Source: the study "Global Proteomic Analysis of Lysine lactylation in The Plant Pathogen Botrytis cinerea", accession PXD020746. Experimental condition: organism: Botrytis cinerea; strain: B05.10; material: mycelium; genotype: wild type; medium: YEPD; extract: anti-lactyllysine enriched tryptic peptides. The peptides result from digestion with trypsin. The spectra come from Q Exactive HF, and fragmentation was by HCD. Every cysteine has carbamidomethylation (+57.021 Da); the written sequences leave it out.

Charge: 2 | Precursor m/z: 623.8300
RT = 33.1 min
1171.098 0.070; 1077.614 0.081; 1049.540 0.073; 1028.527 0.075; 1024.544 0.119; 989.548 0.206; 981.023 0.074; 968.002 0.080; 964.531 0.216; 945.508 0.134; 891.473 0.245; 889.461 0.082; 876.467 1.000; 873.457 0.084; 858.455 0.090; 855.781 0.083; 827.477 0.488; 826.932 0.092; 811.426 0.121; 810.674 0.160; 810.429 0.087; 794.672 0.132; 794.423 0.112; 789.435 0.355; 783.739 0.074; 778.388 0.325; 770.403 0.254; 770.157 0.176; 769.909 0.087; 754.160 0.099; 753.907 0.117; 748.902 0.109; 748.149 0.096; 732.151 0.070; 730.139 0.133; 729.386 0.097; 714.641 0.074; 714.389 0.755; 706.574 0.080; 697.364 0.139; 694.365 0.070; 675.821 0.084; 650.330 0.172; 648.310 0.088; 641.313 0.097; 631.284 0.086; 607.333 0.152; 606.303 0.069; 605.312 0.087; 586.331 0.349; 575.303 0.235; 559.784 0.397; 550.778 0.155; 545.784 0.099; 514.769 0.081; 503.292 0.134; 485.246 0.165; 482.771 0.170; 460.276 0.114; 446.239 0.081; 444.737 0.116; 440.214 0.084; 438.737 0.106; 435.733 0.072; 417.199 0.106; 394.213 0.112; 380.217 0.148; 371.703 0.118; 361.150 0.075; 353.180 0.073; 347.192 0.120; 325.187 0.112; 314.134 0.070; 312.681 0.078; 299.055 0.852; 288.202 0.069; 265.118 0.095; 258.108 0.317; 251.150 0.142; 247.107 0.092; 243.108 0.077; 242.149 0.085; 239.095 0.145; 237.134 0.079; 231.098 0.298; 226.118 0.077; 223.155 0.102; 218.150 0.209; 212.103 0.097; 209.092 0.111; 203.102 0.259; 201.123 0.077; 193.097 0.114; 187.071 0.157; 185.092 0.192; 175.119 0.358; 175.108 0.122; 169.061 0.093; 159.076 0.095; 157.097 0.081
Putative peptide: EGALSK[hydroxyisobutyryl]DLEAK (75%); EGAISK[hydroxyisobutyryl]DLEAK (15%)
Peak identities, assuming the first: 159.076: a2, 169.061: b2-H2O, 187.071: b2, 201.123: y2-NH3, 218.150: y2, 242.149: internal GAL, 258.108: b3, 347.192: y3, 353.180: b4-H2O, 417.199: internal SK[hydroxyisobutyryl]D, 438.737: y7++, 440.214: b5-H2O, 460.276: y4, 550.778: b10++, 575.303: y5, 789.435: y6, 858.455: y7-H2O, 876.467: y7, 989.548: y8